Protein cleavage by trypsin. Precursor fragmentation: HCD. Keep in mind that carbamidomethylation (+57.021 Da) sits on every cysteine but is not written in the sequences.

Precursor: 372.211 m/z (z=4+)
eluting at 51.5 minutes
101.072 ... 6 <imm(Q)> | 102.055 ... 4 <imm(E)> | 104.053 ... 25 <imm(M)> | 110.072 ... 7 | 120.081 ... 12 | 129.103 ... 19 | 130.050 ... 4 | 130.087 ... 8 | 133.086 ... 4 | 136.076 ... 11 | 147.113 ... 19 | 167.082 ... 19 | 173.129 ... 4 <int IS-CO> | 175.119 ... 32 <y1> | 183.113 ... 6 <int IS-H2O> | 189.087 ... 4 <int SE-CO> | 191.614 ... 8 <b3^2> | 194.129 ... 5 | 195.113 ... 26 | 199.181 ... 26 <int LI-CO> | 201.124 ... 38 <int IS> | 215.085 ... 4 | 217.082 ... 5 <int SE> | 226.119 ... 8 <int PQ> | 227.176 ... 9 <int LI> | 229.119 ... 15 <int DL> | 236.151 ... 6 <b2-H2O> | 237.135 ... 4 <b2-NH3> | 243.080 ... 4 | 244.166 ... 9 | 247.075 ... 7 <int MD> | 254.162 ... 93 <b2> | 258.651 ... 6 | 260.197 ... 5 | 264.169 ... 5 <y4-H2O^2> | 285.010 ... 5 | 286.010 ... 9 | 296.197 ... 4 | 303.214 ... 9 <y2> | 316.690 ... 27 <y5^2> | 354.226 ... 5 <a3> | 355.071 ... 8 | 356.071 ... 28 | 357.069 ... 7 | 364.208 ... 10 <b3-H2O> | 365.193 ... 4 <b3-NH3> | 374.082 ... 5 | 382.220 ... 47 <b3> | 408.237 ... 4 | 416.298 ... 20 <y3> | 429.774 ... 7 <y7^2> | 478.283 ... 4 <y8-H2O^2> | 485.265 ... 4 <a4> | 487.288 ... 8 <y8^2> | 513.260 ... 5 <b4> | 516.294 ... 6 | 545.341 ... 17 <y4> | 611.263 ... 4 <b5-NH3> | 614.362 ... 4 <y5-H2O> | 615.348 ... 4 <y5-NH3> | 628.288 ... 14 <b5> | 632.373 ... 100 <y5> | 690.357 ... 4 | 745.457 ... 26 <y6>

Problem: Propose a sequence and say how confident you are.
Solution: RPQMDLISELKR
Est. probability: 0.99

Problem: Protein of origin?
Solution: Formin-like protein 1 (FMNL1, O95466), residues 1037 to 1048.